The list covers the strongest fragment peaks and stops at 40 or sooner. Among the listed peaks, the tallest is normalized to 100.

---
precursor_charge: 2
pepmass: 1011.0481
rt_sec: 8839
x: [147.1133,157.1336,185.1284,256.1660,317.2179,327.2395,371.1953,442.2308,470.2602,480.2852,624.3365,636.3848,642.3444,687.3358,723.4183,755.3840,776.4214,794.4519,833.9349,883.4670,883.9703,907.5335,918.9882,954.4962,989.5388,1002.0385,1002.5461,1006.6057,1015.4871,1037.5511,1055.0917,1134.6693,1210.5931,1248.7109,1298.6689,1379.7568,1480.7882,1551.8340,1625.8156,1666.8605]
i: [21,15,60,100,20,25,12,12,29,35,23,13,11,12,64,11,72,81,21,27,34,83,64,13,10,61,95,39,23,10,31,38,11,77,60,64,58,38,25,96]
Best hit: LAAVDATMNQVLASRYGIK, probability 99%
PTMs: none
Monoisotopic mass: 2020.0775 Da
Precursor mass error: +2.0 ppm
Explained intensity: 91%
Protein match: Protein disulfide-isomerase A6 (Pdia6, Q3TML0)
Position in protein: 222-240
Stretches of unproven order: G17-I18
Ion assignments:
y_1: 147.1133
y_3: 317.2179
y_4: 480.2852
y_5: 636.3848
y_6: 723.4183
y_7: 794.4519
y_8: 907.5335
y_9: 1006.6057
y_10: 1134.6693
y_11: 1248.7109
y_12: 1379.7568
y_13: 1480.7882
y_14: 1551.8340
y_14 2+: 776.4214
y_15: 1666.8605
y_15 2+: 833.9349
y_16 2+: 883.4670
y_17 2+: 918.9882
y_18 2+: 954.4962
b_2: 185.1284
b_3: 256.1660
b_5: 470.2602
b_7: 642.3444
b_10: 1015.4871
b_13: 1298.6689
b_7-H2O: 624.3365
b_8-H2O: 755.3840
a_2: 157.1336
parent-H2O 2+: 1002.0385
parent-NH3 2+: 1002.5461
y_16 2+ isotope: 883.9703

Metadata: The analysed material came from Mus musculus. Sample details: material: primary hepatocytes; genotype: liver-specific Cluh knockout. Proteins were proteolysed with trypsin. The instrument was Q Exactive, and the fragmentation method was HCD.